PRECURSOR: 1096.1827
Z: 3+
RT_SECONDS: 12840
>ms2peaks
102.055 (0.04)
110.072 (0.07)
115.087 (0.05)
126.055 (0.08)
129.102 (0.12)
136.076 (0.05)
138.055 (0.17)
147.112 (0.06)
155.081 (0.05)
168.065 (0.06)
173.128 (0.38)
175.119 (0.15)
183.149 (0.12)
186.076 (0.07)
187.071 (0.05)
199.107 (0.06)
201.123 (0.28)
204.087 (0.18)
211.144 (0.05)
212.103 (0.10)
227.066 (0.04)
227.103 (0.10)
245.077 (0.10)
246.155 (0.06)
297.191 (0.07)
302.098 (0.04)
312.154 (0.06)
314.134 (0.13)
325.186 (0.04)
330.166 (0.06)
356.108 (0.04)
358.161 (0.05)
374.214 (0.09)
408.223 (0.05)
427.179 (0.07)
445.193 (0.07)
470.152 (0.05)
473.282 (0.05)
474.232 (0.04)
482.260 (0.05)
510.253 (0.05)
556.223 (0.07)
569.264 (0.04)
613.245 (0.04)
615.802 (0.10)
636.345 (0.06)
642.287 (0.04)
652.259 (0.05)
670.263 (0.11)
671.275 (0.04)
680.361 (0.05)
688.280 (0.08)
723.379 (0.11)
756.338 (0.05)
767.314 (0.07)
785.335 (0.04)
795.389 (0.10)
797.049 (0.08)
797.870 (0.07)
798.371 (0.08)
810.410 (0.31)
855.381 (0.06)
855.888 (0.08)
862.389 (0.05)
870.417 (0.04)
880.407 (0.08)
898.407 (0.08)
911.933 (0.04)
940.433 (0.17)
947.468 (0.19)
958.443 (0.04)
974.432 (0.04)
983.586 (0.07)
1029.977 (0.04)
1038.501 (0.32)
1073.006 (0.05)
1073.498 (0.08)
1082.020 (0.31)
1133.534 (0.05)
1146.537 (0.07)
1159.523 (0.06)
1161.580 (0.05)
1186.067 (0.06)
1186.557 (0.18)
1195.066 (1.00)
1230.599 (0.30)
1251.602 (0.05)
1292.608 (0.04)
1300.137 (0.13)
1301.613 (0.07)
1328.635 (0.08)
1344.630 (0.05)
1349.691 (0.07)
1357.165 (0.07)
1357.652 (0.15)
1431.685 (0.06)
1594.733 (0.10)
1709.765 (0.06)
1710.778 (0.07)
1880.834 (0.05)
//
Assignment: SLEDEGGPLPESPVGLDYSNPWHSSYVQAR (very strong)
Modifications: none
Bonds covered: 27 of 29
Measured neutral mass: 3285.526 Da
Residues the ladder does not order: S1-L2, P13-V14
Identified fragments: y1 (175.119); y2 (246.155); y3 (374.214); y4 (473.282); y5 (636.345); y6 (723.379); y7 (810.410); y8 (947.468); y8 2+ (474.232); y9 (1133.534); y10 (1230.599); y10 2+ (615.802); y11 (1344.630); y12 (1431.685); y13 (1594.733); y13 2+ (797.870); y14 (1709.765); y14 2+ (855.381); y15 2+ (911.933); y16 2+ (940.433); y18 2+ (1038.501); y19 2+ (1082.020); y20 2+ (1146.537); y21 2+ (1195.066); y22 2+ (1251.602); y23 2+ (1300.137); y24 2+ (1328.635); y25 2+ (1357.165); b2 (201.123); b3 (330.166); b4 (445.193); b7 (688.280); b8 (785.335); b9 (898.407); y18-NH3 2+ (1029.977); y19-H2O 2+ (1073.006); y19-NH3 2+ (1073.498); y21-H2O 2+ (1186.067); y21-NH3 2+ (1186.557); b3-H2O (312.154); b4-H2O (427.179); b5-H2O (556.223); b6-H2O (613.245); b7-H2O (670.263); b8-H2O (767.314); b9-H2O (880.407); a2 (173.128); a9 (870.417); internal-GP (155.081); internal-PL-CO (183.149); internal-EG (187.071); internal-PE-CO (199.107); internal-PL (211.144); internal-NP (212.103); internal-ED-H2O (227.066); internal-PE (227.103); internal-ED (245.077); internal-DEG (302.098); internal-PES (314.134); internal-GGPL (325.186); internal-LED (358.161); internal-PVGLD (482.260); internal-PESPV (510.253); E immonium (102.055); H immonium (110.072); Y immonium (136.076); y13 2+ M+1 (798.371); y14 2+ M+1 (855.888); y14 M+1 (1710.778)

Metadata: Species of origin: Homo sapiens. The sample: material: ejaculated spermatozoa. enzyme=trypsin. Acquired with HCD fragmentation.